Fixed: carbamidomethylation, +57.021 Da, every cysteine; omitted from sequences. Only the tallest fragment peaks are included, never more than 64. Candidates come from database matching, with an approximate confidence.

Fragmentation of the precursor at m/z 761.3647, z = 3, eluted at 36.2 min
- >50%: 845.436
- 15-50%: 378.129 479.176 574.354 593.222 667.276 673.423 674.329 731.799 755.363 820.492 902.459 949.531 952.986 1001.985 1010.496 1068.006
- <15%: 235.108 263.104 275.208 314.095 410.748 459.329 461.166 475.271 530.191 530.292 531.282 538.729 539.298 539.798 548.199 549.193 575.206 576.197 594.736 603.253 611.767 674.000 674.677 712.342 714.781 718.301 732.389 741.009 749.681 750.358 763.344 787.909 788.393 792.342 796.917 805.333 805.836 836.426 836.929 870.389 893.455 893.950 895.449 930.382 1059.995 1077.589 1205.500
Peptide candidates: {"FDDTNPEKEEQEFVDAIKK": "firm, 99%"}
Monoisotopic mass: 2281.0750 Da | Error: -1.2 ppm | Matched intensity: 85% | Cleavages seen: 15 of 18 | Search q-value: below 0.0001 | Residues the ladder does not order: K8-E9, A16-I17
Fragment matches:
- 275.208: y2
- 459.329: y4
- 574.354: y5
- 673.423: y6
- 820.492: y7
- 410.748: y7++
- 949.531: y8
- 475.271: y8++
- 1077.589: y9
- 539.298: y9++
- 732.389: y12++
- 796.917: y13++
- 845.436: y14++
- 902.459: y15++
- 952.986: y16++
- 1010.496: y17++
- 674.000: y17+++
- 1068.006: y18++
- 712.342: y18+++
- 263.104: b2
- 378.129: b3
- 479.176: b4
- 593.222: b5
- 538.729: b9++
- 1205.500: b10
- 603.253: b10++
- 667.276: b11++
- 731.799: b12++
- 805.333: b13++
- 530.292: y9-H2O++
- 787.909: y13-H2O++
- 788.393: y13-NH3++
- 836.426: y14-H2O++
- 836.929: y14-NH3++
- 893.455: y15-H2O++
- 893.950: y15-NH3++
- 1001.985: y17-NH3++
- 461.166: b4-H2O
- 575.206: b5-H2O
- 576.197: b5-NH3
- 930.382: b8-NH3
- 594.736: b10-NH3++
- 235.108: a2
- 755.363: precursor-H2O+++
- 539.798: y9++ iso1
- 805.836: b13++ iso1

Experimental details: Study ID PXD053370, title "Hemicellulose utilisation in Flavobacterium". Derived from Flavobacterium sp. F52. The sample: strain: DSM2064 (UW101); material: whole cells; medium: minimal A medium with glucose. The peptides come from proteins digested with trypsin. MS used: Orbitrap Fusion.